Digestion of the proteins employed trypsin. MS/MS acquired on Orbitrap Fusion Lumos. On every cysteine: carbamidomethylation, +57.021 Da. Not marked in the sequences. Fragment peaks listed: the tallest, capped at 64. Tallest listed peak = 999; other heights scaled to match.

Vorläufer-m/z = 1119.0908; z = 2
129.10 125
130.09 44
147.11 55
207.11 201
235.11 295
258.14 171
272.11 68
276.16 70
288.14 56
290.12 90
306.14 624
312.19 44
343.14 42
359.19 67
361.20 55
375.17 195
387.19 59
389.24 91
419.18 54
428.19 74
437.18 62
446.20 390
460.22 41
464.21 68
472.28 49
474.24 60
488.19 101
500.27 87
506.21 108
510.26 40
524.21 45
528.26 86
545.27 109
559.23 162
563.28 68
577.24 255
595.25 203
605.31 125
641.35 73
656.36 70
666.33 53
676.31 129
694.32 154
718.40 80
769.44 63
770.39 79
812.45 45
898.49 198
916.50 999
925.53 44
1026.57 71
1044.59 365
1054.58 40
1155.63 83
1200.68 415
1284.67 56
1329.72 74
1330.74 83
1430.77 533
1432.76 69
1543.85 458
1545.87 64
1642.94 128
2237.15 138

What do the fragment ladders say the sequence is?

The neutral mass of the precursor (m/z 1119.0908, 2+) is 2236.167 Da.

y series, reading in from the C-terminus, initial value water plus a proton (19.018):
y1 147.11: +128.09 = K
y2 276.16: +129.05 = E
y3 389.24: +113.08 = L/I
y5 605.31: +216.07 = a gap that may be D + T, or E + S (this step gives no order)
y6 718.40: +113.09 = L/I
y8 916.50: +198.10 = a gap that may be P + T (this step gives no order)
y9 1044.59: +128.09 = K
y(n) 1200.68: +156.09 = a gap that may be R, or G + V (this step gives no order)
y(n) 1329.72: +129.04 = E
y(n) 1430.77: +101.05 = T
y(n) 1543.85: +113.08 = L/I
From the end of the y ladder to the whole peptide (MH+): 693.32 = residues left unassigned

The b-ion series, read from the N-terminus, with a start of 1.007 (one proton):
b2 235.11: +234.10 = a gap that may be A + Y, or F + S, or H + P (this step gives no order)
b3 306.14: +71.03 = A
b4 437.18: +131.04 = M
b5 524.21: +87.03 = S
b6 595.25: +71.04 = A
b7 694.32: +99.07 = V

These steps get as far as {234.10}AMSAVLTE{156.09}K{198.10}L{216.07}LEK, leaving the gaps open. L is written for L/I.

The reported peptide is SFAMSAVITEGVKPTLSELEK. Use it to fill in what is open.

234.10: SF, 234.100 by calculation
156.09: GV, 156.090 by calculation
198.10: PT, 198.100 by calculation
216.07: SE, 216.075 by calculation
Peptide mass: 2236.166 Da (calculated).

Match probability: 0.99
Annotation: y1 +K (147.11), y2 +E (276.16), y3 +L (389.24), y5 +SE (605.31), y6 +L (718.40), y8 +PT (916.50), y9 +K (1044.59), y11 +GV (1200.68), y12 +E (1329.72), y13 +T (1430.77), y14 +I (1543.85), b2 +SF (235.11), b3 +A (306.14), b4 +M (437.18), b5 +S (524.21), b6 +A (595.25), b7 +V (694.32), y1-18 (129.10), y1-17 (130.09), y2-18 (258.14), y4-18 (500.27), y8-18 (898.49), y12-18^2+ (656.36), b3-18 (288.14), b4-18 (419.18), b5-18 (506.21), b6-18 (577.24), b7-18 (676.31), a2 (207.11), internal AMS-18 (272.11), internal AMS (290.12), internal PTL (312.19), internal TEGV (387.19), internal PTLSE (528.26), internal PTLSEL (641.35), y12 M+1 (1330.74)